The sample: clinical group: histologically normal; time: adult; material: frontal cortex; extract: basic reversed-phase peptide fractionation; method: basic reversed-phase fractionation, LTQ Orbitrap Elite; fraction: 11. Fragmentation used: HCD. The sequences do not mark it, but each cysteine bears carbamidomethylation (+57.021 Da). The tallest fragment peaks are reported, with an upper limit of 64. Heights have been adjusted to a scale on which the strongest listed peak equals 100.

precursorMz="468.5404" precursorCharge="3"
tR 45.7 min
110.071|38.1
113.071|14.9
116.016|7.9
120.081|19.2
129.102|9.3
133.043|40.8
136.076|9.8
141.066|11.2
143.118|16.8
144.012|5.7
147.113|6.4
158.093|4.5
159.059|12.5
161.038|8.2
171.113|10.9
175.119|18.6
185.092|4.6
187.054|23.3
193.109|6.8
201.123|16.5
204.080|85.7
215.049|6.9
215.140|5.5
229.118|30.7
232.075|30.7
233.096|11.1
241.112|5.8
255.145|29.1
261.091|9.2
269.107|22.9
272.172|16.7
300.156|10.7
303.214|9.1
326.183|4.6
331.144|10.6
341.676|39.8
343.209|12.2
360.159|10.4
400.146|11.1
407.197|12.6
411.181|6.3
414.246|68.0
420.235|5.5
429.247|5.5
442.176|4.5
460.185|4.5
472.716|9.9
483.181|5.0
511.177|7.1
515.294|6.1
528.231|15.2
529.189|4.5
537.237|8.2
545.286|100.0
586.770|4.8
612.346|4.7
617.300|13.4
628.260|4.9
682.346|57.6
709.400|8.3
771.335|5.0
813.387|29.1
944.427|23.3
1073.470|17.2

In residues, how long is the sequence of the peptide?
Peptide length = 12 residues.

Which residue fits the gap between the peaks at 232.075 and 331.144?
A residue mass of 99.068, that of valine (V), matches the observed gap of 99.069.

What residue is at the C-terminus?
Arginine, symbol R.

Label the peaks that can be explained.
[(110.071, "imm. H"), (133.043, "a(1)"), (143.118, "internal-AV-CO"), (158.093, "y(1)-NH3"), (171.113, "internal-AV"), (175.119, "y(1)"), (201.123, "internal-VE-CO"), (204.080, "a(2)"), (229.118, "internal-VE"), (232.075, "b(2)"), (233.096, "internal-EM-CO"), (241.112, "internal-MH-CO"), (255.145, "y(2)-NH3"), (261.091, "internal-EM"), (269.107, "internal-MH"), (272.172, "y(2)"), (300.156, "internal-AVE"), (326.183, "y(3)-NH3"), (331.144, "b(3)"), (341.676, "y(6)++"), (343.209, "y(3)"), (360.159, "internal-VEM"), (400.146, "internal-MMH"), (407.197, "y(7)++"), (411.181, "internal-HMAA"), (414.246, "y(4)"), (442.176, "b(4)-H2O"), (460.185, "b(4)"), (472.716, "y(8)++"), (528.231, "y(9)-H2O++"), (529.189, "internal-EMMH"), (537.237, "y(9)++"), (545.286, "y(5)"), (586.770, "y(10)++"), (682.346, "y(6)"), (813.387, "y(7)"), (944.427, "y(8)"), (1073.470, "y(9)")]

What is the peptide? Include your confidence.
1. CAVEMMHMAAPR (0.99)

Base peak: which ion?
The peak at m/z 545.286 belongs to y(5), i.e. the last 5 residues (MAAPR), charge 1+.

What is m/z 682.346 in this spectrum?
m/z 682.346 represents y(6), namely the last 6 residues (HMAAPR), charge 1+.